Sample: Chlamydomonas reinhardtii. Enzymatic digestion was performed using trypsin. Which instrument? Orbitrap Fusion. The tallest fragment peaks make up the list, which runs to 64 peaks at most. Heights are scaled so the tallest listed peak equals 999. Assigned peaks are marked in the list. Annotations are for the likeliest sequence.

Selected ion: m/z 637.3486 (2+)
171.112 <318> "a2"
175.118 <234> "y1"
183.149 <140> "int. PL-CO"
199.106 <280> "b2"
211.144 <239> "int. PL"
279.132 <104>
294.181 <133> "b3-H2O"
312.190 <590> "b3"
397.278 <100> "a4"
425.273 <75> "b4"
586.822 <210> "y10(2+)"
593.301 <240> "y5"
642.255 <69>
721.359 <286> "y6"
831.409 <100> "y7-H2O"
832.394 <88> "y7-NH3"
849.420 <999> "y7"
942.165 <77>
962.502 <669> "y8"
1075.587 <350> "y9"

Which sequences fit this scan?
TPLIQQAAFER
Match confidence: firm

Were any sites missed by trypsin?
It has none.

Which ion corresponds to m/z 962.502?
It is y8 at m/z 962.502: the last 8 residues (IQQAAFER), charge 1+.

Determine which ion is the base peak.
You are looking at y7 at m/z 849.420, which corresponds to the last 7 residues (QQAAFER), charge 1+.